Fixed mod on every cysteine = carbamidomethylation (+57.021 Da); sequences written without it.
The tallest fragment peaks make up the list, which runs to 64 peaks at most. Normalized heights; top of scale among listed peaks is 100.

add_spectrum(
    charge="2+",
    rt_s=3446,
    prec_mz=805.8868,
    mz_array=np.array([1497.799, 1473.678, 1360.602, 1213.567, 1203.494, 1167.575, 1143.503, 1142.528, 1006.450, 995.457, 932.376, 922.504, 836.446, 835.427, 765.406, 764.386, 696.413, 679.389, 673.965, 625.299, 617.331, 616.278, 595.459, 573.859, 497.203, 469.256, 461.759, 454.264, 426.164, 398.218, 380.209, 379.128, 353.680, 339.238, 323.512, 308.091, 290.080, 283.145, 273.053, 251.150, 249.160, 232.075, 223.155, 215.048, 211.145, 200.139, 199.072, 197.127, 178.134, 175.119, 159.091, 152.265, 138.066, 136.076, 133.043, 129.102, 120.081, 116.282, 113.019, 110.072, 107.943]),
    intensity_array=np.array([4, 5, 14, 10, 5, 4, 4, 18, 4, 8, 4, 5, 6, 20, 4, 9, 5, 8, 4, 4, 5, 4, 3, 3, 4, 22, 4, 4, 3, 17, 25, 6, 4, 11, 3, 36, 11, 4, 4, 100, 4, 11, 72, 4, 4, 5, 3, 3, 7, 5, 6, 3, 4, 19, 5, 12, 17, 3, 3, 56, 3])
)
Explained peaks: 308.09 y2 +CE; 379.13 y3 +A; 932.38 y7; 1142.53 y9 +PL; 1213.57 y10 +A; 1360.60 y11 +F; 251.15 b2 +HL; 398.22 b3 +F; 469.26 b4 +A; 679.39 b6 +PL; 922.50 b8 +KD; 461.76 b8^2+; 290.08 y2-H2O; 380.21 b3-H2O; 223.16 a2; 211.15 internal PL; 232.08 internal AC; 339.24 internal PLK; 426.16 internal DYF; 454.26 internal PLKD; 497.20 internal DYFA; 617.33 internal PLKDY; 110.07 immonium H; 120.08 immonium F; 133.04 immonium C(cam); 136.08 immonium Y
First choice: HLFAPLKDYFACE
Est. probability: 99%
Close rivals: nothing close
Formula: C76H107N17O20S
Calculated mass: 1609.7599 Da
Mass error: -0.5 ppm
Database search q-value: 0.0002
Protein match: DNA (cytosine-5)-methyltransferase 3B (Dnmt3b, O88509)
Protein positions: 847-859
Organism: Mus musculus
Observed mass: 1609.759 Da
Order not fixed by the main ion series: H1-L2, P5-L6, K7-D8, Y9-F10, C12-E13

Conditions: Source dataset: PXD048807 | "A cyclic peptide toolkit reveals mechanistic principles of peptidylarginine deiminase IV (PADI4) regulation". Species: Mus musculus. Experimental condition: strain: E14 mouse embryonic stem cells; material: cell lysate; genotype: stable expression of human PADI4; extract: cyclic peptide pull-down. Protease for the digest: trypsin. Instrument = Q Exactive; fragmentation = HCD.